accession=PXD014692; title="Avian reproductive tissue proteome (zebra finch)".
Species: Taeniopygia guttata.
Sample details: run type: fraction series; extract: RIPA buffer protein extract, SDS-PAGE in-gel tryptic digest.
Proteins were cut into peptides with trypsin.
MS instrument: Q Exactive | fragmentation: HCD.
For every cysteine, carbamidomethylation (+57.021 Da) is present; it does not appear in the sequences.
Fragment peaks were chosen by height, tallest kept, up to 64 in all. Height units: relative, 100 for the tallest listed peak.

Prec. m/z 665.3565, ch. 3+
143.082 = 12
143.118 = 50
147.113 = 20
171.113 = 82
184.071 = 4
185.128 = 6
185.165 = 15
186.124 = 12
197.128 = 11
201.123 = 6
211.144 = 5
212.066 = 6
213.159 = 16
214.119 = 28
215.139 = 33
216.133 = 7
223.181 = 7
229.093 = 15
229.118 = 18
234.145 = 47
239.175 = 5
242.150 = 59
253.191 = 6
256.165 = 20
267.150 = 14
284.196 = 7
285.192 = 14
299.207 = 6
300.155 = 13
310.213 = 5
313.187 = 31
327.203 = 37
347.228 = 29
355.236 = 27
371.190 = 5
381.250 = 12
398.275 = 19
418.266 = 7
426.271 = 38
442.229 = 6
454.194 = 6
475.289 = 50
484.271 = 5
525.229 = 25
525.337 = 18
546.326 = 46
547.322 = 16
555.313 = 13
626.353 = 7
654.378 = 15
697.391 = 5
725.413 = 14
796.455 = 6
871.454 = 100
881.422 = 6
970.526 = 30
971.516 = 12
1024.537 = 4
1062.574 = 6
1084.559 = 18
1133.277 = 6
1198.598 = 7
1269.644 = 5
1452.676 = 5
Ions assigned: y1 = 147.11 | y2 = 234.15 | y3 = 347.23 | y4 = 418.27 | y5 = 475.29 | y6 = 546.33 | y9 = 871.45 | y10 = 970.53 | y11 = 1084.56 | y12 = 1198.60 | y13 = 1269.64 | b2 = 171.11 | b3 = 242.15 | b4 = 313.19 | b5 = 426.27 | b6 = 525.34 | b7 = 654.38 | b8 = 725.41 | b9 = 796.46 | b11 = 1024.54 | y2-H2O = 216.13 | y4-NH3 2+ = 201.12 | y15-NH3 = 1452.68 | a2 = 143.12 | a4 = 285.19 | a5 = 398.28 | AA internal = 143.08 | AL internal = 185.13 | LV-CO internal = 185.17 | NV-CO internal = 186.12 | LV internal = 213.16 | NV internal = 214.12 | NN internal = 229.09 | VE internal = 229.12 | AAL internal = 256.17 | ALV internal = 284.20 | VEA internal = 300.16 | AAAL internal = 327.20 | AALV internal = 355.24 | VEAA internal = 371.19
Proposed peptide: VAAALVEAANNVD[Dehydrated]DLAGALSK
Probability: 45%
Close rivals: VAAALVEAANNVDD[Dehydrated]LAGALSK - 45%
The fragments leave the site open.